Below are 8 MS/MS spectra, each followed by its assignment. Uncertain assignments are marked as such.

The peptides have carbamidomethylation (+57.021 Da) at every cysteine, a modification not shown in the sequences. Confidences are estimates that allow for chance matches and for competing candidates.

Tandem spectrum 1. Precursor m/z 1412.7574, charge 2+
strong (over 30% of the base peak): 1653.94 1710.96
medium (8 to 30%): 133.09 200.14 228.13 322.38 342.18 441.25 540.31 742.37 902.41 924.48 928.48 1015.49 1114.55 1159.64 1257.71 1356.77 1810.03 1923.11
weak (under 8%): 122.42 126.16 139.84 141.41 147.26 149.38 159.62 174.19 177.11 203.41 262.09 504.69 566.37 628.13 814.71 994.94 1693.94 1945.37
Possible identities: no peptide assigned

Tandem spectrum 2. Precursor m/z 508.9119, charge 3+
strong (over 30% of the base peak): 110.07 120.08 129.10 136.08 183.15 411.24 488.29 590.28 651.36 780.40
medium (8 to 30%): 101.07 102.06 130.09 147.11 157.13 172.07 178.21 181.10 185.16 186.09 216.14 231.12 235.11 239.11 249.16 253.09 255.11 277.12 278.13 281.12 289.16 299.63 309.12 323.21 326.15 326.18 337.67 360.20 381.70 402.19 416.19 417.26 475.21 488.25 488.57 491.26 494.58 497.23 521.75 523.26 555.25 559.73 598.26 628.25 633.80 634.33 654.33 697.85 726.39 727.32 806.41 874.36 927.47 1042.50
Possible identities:
1. [+42.0106]-SSKHDFEYANRK via the M+1 peak 90%
Bond coverage: 10 of 11
Peak assignments: y1+ at 147.11; y3+ at 417.26; y4+ at 488.29; y5+ at 651.36; y5++ at 326.18; y6+ at 780.40; y7+ at 927.47; y8+ at 1042.50; y8++ at 521.75; y9++ at 590.28; y10++ at 654.33; y11++ at 697.85; y1-H2O+ at 129.10; y1-NH3+ at 130.09; y5-NH3+ at 634.33; y6-H2O++ at 381.70; a1+ at 102.06; AN internal at 186.09; SK internal at 216.14; YA internal at 235.11; HD internal at 253.09; FE internal at 277.12; Imm-H at 110.07; Imm-F at 120.08; Imm-Y at 136.08

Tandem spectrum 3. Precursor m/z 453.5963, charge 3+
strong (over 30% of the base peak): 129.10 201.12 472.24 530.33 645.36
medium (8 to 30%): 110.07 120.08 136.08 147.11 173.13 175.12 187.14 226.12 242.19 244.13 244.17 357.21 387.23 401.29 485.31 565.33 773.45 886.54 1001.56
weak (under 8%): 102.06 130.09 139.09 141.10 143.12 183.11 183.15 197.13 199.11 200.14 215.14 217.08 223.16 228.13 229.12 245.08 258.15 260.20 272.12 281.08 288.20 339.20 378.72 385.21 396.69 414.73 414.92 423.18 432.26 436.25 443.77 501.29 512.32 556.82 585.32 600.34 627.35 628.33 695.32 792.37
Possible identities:
1. DIKDIKN[+0.9840]ELIR via the M+1 peak 99%
Bond coverage: 10 of 10
Peak assignments: y1+ at 175.12; y2+ at 288.20; y3+ at 401.29; y4+ at 530.33; y5+ at 645.36; y6+ at 773.45; y6++ at 387.23; y7+ at 886.54; y7++ at 443.77; y8+ at 1001.56; y8++ at 501.29; y9++ at 565.33; y10+++ at 414.92; b2+ at 229.12; b3+ at 357.21; b4+ at 472.24; b5+ at 585.32; b7++ at 414.73; y4-H2O+ at 512.32; y5-H2O+ at 627.35; y5-NH3+ at 628.33; y6-NH3++ at 378.72; y9-NH3++ at 556.82; b3-H2O+ at 339.20; a2+ at 201.12; N[+0.9840]E-CO internal at 217.08; IK internal at 242.19; KD internal at 244.13; N[+0.9840]E internal at 245.08; KDIK internal at 485.31; Imm-E at 102.06

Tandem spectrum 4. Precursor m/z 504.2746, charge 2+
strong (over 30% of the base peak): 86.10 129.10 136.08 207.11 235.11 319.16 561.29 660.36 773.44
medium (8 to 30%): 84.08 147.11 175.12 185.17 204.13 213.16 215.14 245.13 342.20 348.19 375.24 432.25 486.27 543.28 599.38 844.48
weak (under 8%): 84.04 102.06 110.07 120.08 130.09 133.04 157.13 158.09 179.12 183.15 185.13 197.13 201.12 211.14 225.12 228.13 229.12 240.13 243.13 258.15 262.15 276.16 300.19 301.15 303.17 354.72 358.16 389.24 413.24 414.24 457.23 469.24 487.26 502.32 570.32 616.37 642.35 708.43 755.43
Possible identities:
1. YALVEIN[+0.9840]GK 99%
Bond coverage: 8 of 8
Peak assignments: y1+ at 147.11; y2+ at 204.13; y3+ at 319.16; y4+ at 432.25; y5+ at 561.29; y6+ at 660.36; y7+ at 773.44; y8+ at 844.48; b2+ at 235.11; b3+ at 348.19; y1-H2O+ at 129.10; y1-NH3+ at 130.09; y3-H2O+ at 301.15; y4-H2O+ at 414.24; y5-H2O+ at 543.28; y6-H2O+ at 642.35; y7-H2O+ at 755.43; a2+ at 207.11; AL-CO internal at 157.13; AL internal at 185.13; LV-CO internal at 185.17; VE-CO internal at 201.12; LV internal at 213.16; EI-CO internal at 215.14; EI-H2O internal at 225.12; VE internal at 229.12; EI internal at 243.13; LVE internal at 342.20; EIN[+0.9840] internal at 358.16; ALVE internal at 413.24; VEIN[+0.9840] internal at 457.23; Imm-E-H2O at 84.04; Imm-K-NH3 at 84.08; Imm-L/I at 86.10; Imm-E at 102.06; Imm-Y at 136.08

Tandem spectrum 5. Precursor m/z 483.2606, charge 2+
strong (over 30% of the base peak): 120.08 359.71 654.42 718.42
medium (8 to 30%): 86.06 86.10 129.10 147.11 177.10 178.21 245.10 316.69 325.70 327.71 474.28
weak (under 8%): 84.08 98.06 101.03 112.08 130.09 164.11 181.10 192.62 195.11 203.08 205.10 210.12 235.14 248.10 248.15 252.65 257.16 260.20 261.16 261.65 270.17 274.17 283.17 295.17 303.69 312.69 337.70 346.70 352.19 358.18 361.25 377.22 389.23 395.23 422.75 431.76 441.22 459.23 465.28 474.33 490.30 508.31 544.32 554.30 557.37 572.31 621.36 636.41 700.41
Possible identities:
1. [+42.0106]-GFPM[+15.9949]LTLK via the M+1 peak 90%
Bond coverage: 6 of 7
Peak assignments: y1+ at 147.11; y2+ at 260.20; y3+ at 361.25; y4+ at 474.33; y5+ at 621.36; y6+ at 718.42; y6++ at 359.71; y1-H2O+ at 129.10; y1-NH3+ at 130.09; y5-CH4SO+ at 557.37; y6-CH4SO+ at 654.42; y6-H2O+ at 700.41; y6-CH4SO++ at 327.71; PM[+15.9949] internal at 245.10; PM[+15.9949]L internal at 358.18; PM[+15.9949]LT internal at 459.23; PM[+15.9949]LTL internal at 572.31; Imm-K-NH3 at 84.08; Imm-L/I at 86.10; Imm-F at 120.08

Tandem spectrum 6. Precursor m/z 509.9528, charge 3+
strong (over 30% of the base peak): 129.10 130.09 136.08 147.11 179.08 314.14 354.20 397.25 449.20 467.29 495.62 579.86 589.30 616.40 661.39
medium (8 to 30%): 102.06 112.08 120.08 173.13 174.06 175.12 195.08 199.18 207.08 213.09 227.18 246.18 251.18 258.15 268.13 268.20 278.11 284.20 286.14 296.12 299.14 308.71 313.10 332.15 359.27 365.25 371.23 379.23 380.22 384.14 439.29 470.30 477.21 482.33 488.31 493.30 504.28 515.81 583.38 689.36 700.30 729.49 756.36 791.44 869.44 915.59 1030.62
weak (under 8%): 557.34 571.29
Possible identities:
1. [+42.0106]-YYKDSVIKELVK via the M+1 peak 99%
Bond coverage: 10 of 11
Peak assignments: y1+ at 147.11; y2+ at 246.18; y3+ at 359.27; y4+ at 488.31; y5+ at 616.40; y5++ at 308.71; y6+ at 729.49; y6++ at 365.25; y8+ at 915.59; y9+ at 1030.62; y9++ at 515.81; y10++ at 579.86; y11++ at 661.39; y1-H2O+ at 129.10; y1-NH3+ at 130.09; y4-H2O+ at 470.30; IKE internal at 371.23; Imm-E at 102.06; Imm-Y at 136.08

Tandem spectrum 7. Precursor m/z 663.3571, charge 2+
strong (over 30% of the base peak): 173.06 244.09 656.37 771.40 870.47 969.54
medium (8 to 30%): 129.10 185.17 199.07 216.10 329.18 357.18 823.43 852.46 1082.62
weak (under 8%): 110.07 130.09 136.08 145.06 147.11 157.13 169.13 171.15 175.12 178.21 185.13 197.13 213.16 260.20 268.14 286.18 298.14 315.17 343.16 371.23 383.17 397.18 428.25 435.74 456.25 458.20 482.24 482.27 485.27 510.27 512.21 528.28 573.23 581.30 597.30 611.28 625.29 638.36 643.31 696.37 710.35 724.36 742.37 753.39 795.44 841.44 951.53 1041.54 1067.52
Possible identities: no peptide assigned

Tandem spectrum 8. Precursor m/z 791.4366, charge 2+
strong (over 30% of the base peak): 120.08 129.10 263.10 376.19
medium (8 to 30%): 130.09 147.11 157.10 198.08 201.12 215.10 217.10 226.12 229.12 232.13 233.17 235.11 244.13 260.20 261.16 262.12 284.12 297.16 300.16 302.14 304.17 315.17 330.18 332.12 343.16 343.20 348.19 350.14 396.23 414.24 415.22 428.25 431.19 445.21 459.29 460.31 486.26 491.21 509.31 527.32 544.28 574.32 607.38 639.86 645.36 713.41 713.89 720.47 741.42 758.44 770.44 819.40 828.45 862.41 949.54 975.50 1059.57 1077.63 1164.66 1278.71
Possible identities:
1. [+42.0106]-IFNSKNDIFSLIK via the M+1 peak 98%
Bond coverage: 9 of 12
Peak assignments: y1+ at 147.11; y2+ at 260.20; y4+ at 460.31; y5+ at 607.38; y6+ at 720.47; y8+ at 949.54; y9+ at 1077.63; y10+ at 1164.66; y11+ at 1278.71; y11++ at 639.86; y1-H2O+ at 129.10; y1-NH3+ at 130.09; y10-NH3++ at 574.32; NSK internal at 330.18; NDI internal at 343.16; IFS internal at 348.19; DIF internal at 376.19; SKND internal at 445.21; Imm-F at 120.08

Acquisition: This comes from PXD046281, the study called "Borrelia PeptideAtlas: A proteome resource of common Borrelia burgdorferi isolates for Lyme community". Species: Borreliella burgdorferi. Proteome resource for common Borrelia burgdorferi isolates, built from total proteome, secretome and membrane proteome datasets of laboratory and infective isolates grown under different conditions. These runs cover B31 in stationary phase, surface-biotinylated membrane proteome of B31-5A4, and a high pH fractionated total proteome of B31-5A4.